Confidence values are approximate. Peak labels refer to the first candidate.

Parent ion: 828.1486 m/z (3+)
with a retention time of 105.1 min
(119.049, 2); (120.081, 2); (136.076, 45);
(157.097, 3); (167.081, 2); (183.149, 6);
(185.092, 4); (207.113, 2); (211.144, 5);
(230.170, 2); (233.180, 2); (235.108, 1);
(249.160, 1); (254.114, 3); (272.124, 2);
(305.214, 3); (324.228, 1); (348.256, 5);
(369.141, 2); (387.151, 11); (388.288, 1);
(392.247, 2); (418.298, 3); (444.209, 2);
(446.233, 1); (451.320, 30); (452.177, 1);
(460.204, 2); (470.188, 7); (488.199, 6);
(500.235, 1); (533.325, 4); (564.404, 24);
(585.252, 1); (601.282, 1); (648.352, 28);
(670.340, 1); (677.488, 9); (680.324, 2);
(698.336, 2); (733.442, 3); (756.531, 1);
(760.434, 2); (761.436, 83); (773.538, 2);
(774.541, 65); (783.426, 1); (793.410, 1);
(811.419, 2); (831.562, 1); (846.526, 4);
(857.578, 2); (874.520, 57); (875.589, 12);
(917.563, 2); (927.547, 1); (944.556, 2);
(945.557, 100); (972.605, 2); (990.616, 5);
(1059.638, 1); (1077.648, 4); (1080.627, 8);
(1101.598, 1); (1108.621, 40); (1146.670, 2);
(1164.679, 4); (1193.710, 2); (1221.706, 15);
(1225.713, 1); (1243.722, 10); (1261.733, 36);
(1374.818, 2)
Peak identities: y1 +K[TMTpro] (451.32), y2 +L (564.40), y3 +L (677.49), y4 +P (774.54), y5 +T (875.59), y6 +D (990.62), y7 +S (1077.65), y8 +S (1164.68), y9 +P (1261.73), y10 +L (1374.82), b1 +[TMTpro]-L (418.30), b2 +D (533.33), b3 +D (648.35), b4 +L (761.44), b5 +L (874.52), b6 +A (945.56), b7 +Y (1108.62), b8 +L (1221.71), y4-H2O (756.53), y5-H2O (857.58), y6-H2O (972.61), y7-H2O (1059.64), y8-H2O (1146.67), y9-H2O (1243.72), y11-H2O(2+) (760.43), b6-H2O (927.55), a4 (733.44), a5 (846.53), a6 (917.56), a7 (1080.63), a8 (1193.71), int PS-CO (157.10), int PS-H2O (167.08), int LP-CO (183.15), int PS (185.09), int AY-CO (207.11), int LP (211.14), int AY (235.11), int PSS-H2O (254.11), int PSS (272.12), int PLL (324.23), int PSSD (387.15), int PSSDT (488.20), int PSSDTP (585.25), immonium Y (136.08), tag ion (305.21)
Interpretation: [TMTpro]-LDDLLAYLPSSDTPLLK[TMTpro] 0.99
Modifications: a TMTpro tag on the N-terminus and a TMTpro tag on K17
Chemical formula: C102[13C]14H190N20[15N]4O34
Error: +0.5 ppm
Bond coverage: 16 of 16
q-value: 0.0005
Observed mass: 2481.424 Da
Order not fixed by the main ion series: none

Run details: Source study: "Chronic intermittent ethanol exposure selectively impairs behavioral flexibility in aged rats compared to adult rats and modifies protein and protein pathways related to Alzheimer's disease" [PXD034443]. Sample species: Rattus norvegicus. The sample: material: hippocampus; time: aged (70 weeks old at start); tmt mix: ethanol gavage and water gavage rats; fraction: 13. The sample was digested using trypsin. The data come from Q Exactive HF.